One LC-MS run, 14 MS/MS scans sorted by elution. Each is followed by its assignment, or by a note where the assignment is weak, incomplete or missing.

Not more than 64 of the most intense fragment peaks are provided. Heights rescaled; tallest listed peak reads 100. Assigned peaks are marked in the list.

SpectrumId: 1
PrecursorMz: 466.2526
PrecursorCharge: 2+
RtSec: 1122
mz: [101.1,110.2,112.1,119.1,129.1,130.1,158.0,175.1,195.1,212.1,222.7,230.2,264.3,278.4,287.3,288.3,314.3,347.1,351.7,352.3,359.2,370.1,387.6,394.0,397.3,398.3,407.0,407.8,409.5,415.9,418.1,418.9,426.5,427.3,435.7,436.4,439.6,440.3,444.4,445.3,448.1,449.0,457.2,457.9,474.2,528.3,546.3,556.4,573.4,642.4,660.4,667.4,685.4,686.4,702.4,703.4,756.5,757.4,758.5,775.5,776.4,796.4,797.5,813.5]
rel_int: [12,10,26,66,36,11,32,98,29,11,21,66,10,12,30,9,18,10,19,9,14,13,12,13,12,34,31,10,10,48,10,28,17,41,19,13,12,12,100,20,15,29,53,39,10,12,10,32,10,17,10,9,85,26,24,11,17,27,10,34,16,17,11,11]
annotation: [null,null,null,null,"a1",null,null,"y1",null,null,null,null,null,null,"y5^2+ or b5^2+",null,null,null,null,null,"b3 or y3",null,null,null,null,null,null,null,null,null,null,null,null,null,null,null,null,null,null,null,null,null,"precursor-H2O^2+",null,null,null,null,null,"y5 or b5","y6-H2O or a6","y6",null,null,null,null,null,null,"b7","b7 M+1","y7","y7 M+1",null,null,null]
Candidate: RDSTLPSR (70%)

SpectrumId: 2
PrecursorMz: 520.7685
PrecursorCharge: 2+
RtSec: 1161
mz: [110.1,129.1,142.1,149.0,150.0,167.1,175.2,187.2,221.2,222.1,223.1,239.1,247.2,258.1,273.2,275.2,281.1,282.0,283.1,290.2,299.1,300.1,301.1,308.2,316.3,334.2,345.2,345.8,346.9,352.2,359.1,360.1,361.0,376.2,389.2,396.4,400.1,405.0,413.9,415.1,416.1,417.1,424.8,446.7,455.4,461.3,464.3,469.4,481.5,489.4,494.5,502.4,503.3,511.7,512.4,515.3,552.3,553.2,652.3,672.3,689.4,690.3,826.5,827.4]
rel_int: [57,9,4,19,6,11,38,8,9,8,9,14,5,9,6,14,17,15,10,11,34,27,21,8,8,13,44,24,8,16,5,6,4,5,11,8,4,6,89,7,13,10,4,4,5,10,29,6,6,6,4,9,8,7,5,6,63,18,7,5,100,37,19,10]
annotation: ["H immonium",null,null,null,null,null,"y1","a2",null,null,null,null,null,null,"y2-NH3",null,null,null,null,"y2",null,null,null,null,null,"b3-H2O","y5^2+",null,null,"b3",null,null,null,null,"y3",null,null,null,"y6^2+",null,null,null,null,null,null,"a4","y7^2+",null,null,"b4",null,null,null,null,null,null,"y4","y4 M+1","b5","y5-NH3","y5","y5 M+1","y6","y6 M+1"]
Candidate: LTHHYVDR (99%)
Intensity explained: 58% | Protein match: Uncharacterized protein (Tb09.160.1790, Q38FL2) | Residues: 440-447 | Residues whose order the peaks leave open: none

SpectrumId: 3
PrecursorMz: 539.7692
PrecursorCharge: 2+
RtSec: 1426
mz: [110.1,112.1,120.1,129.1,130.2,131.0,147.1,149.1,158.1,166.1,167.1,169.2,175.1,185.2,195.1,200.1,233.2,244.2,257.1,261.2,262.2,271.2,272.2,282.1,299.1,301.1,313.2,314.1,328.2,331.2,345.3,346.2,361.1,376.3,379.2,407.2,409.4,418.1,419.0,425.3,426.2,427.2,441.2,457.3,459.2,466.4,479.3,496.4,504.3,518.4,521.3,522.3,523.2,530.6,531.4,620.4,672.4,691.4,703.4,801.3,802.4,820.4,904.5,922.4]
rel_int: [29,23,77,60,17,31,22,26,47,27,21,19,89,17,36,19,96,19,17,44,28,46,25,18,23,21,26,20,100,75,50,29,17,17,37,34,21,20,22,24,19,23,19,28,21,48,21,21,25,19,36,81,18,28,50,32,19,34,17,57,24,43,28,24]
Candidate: unidentified

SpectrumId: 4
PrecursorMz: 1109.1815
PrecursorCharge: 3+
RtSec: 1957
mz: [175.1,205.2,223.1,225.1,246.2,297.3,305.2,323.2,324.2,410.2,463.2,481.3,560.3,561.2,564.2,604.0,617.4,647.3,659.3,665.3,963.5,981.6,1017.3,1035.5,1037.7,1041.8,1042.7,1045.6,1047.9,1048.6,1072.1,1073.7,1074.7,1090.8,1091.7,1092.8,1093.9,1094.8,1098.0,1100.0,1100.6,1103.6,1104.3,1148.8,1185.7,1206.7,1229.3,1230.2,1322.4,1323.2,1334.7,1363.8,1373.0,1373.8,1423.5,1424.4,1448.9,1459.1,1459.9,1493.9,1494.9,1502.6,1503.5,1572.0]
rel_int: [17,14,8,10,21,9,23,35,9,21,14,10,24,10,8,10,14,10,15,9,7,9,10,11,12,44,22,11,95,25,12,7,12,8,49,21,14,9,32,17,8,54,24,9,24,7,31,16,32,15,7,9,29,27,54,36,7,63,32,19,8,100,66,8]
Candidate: unidentified

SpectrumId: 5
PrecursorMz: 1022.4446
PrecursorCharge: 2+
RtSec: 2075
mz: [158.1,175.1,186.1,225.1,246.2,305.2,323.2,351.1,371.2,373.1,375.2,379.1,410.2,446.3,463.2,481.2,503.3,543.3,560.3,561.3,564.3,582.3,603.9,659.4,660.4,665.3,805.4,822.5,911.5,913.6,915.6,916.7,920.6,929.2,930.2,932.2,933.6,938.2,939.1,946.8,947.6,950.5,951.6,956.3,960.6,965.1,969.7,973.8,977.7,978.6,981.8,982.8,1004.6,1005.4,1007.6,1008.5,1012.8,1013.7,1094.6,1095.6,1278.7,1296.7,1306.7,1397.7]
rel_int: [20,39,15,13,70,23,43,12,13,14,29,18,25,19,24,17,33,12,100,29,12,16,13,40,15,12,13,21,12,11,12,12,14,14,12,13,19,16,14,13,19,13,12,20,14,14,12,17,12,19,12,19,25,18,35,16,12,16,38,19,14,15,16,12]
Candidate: unknown

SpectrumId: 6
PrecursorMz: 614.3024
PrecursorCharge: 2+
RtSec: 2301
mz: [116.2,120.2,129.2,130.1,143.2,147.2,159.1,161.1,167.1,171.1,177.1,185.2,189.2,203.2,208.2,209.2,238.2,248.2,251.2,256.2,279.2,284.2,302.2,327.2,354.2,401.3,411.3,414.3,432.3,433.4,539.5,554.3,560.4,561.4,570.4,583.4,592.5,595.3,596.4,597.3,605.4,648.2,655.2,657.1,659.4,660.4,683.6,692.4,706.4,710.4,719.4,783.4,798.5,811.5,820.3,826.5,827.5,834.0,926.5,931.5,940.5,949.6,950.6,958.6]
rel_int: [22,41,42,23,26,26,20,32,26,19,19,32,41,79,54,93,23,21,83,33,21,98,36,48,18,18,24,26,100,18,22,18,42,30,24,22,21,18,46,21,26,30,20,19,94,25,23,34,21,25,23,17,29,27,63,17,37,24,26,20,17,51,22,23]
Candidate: unknown

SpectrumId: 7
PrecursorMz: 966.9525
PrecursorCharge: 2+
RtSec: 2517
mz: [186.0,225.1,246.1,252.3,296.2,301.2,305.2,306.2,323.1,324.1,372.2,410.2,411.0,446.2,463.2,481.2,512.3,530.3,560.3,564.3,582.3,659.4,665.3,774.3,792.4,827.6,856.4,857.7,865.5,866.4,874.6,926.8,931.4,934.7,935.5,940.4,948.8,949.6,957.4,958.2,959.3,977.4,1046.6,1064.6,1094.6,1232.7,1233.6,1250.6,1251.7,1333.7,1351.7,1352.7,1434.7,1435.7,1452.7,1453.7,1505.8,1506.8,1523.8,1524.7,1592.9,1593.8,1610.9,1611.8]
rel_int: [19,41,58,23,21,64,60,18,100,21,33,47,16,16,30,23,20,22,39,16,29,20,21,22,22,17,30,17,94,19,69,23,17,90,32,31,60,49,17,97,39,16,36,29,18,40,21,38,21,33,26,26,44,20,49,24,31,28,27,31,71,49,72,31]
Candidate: not identified

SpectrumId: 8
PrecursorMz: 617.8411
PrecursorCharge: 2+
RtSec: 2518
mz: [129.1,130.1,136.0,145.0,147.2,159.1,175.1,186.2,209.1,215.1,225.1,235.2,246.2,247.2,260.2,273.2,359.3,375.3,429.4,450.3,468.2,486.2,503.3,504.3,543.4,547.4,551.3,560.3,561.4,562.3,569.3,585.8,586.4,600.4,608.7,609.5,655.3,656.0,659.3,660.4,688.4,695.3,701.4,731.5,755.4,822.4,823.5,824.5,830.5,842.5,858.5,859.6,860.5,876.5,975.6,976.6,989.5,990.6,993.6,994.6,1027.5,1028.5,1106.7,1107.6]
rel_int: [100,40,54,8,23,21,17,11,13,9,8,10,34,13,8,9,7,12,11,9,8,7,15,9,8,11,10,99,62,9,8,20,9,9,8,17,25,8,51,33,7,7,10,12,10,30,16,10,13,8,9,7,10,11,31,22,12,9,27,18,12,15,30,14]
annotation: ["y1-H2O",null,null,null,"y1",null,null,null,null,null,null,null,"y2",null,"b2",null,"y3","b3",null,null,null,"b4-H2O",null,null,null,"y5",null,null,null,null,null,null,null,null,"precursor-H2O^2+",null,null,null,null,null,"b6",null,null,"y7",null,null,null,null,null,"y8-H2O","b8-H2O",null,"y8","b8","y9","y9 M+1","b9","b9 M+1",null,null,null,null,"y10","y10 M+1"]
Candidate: KMDEALSTLVK (99%)
Intensity explained: 32% | Protein match: Uncharacterized protein (Tb10.26.0630, Q389K6) | Residues: 818-828 | Residues whose order the peaks leave open: A5-L6, S7-T8

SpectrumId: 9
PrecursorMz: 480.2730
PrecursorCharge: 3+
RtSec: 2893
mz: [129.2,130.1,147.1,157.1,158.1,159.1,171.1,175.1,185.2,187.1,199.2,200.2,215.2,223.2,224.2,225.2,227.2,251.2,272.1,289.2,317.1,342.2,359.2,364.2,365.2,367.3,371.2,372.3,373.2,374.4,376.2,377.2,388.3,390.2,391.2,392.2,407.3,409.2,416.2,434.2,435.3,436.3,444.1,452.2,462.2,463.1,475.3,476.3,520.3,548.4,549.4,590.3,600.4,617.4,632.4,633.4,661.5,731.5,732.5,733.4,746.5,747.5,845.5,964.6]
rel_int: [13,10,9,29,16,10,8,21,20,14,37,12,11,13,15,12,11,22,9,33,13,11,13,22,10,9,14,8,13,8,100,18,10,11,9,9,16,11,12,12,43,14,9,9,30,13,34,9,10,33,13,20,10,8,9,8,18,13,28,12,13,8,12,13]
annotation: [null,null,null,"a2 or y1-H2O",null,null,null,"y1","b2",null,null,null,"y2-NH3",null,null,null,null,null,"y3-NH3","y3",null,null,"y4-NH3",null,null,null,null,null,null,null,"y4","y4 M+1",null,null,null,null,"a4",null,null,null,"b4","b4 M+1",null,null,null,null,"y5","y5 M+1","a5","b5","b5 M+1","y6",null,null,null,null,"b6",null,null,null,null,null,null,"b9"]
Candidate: AILHILSTDVSGGR (99%)
Intensity explained: 46% | Protein match: Uncharacterized protein (Tb09.160.3050, Q38F97) | Residues: 237-250 | Residues whose order the peaks leave open: A1-I2, L3-H4, S7-T8

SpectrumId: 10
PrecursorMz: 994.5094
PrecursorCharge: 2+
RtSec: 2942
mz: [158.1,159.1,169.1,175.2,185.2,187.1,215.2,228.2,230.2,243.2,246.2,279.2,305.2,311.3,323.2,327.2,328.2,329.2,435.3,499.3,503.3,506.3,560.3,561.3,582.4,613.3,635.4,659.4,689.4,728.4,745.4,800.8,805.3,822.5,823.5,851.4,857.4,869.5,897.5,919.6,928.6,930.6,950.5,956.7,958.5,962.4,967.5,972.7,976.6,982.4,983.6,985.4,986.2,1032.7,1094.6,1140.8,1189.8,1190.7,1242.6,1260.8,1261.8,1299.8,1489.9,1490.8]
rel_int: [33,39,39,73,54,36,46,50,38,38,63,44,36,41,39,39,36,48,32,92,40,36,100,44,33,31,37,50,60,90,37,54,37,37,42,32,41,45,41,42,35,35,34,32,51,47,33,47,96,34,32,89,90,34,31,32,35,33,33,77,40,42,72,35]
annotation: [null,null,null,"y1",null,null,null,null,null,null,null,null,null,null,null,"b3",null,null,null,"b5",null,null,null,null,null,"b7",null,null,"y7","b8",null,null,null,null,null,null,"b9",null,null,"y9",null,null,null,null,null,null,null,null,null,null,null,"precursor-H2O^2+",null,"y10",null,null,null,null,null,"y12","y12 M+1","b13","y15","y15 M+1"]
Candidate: LGRGDGGDEVITELGSSGLR (99%)
Intensity explained: 29% | Protein match: Uncharacterized protein (Tb09.160.0410, Q38G00) | Residues: 239-258 | Residues whose order the peaks leave open: L1-R3, G4-D5, T12-E13, L14-L19

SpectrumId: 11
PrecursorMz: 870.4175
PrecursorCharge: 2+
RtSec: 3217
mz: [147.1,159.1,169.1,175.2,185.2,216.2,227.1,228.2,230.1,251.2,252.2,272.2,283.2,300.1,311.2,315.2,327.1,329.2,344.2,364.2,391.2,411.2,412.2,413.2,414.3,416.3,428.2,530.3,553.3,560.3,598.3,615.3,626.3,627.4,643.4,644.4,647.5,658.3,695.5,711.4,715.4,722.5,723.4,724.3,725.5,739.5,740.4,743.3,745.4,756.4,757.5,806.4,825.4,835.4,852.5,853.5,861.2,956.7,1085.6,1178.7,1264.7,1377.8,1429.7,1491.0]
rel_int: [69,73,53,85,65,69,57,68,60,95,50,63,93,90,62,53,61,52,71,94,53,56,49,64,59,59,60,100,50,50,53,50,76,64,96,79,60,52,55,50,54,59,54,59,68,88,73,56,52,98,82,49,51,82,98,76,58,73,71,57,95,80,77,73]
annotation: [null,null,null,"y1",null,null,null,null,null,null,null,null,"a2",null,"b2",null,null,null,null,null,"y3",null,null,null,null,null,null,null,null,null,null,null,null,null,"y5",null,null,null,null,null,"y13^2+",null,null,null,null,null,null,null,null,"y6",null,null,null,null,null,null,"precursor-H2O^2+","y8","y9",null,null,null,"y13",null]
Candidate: FYSGSLESILHDTDR (90%)
Intensity explained: 19% | Protein match: Ubiquitin-like domain-containing protein (Tb03.48O8.680, Q582T9) | Residues: 48-62 | Residues whose order the peaks leave open: F1-Y2, S3-L6, S8-I9, H11-D12, T13-D14

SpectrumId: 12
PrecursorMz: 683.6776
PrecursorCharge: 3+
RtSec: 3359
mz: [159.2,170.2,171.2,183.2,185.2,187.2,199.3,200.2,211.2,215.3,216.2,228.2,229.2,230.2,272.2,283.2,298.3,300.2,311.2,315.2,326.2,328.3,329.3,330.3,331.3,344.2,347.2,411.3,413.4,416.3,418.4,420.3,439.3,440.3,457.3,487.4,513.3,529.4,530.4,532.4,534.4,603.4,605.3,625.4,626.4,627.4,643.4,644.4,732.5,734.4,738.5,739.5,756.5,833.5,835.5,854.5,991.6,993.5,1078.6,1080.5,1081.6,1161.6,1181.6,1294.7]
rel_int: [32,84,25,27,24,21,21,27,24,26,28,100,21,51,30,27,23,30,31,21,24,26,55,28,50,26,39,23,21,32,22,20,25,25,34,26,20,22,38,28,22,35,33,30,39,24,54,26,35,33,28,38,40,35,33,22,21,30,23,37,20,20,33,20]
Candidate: no reliable match

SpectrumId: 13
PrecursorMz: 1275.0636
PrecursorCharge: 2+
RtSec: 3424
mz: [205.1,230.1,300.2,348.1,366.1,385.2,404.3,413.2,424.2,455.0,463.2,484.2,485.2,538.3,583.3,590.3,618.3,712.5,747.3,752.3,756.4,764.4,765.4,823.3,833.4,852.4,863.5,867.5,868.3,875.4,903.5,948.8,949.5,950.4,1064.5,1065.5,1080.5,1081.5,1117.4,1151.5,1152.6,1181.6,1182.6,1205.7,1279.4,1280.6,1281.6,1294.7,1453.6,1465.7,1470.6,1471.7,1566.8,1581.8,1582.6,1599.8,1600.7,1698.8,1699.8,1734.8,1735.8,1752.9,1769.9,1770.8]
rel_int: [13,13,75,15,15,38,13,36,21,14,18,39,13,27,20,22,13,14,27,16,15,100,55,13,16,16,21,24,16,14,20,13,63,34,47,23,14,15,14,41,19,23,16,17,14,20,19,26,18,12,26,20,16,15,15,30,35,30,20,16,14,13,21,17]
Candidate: no reliable match

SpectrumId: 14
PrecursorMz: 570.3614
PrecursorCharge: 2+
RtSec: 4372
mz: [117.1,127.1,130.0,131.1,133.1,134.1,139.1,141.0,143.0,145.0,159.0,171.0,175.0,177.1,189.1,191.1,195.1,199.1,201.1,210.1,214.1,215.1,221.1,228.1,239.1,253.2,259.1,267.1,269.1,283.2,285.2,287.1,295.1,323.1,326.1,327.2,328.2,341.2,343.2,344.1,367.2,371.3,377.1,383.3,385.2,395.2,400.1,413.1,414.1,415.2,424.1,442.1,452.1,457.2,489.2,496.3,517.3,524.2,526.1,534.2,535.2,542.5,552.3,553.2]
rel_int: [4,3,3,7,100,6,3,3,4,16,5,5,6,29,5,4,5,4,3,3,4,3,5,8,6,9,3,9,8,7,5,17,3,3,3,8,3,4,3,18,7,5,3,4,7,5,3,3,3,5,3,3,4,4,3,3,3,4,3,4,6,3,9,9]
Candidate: no reliable match

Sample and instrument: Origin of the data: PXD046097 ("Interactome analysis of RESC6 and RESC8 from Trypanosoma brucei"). The sample under study is from Trypanosoma brucei. Sample details: strain: procyclic form 29-13; material: mitochondrial extract; extract: streptavidin pulldown of biotinylated proteins; genotype: RESC6-TurboID, RESC14 RNAi. enzyme=trypsin. The spectra come from Orbitrap Fusion Lumos, and fragmentation was by HCD. The fragment scans are low resolution (about ±0.5 m/z).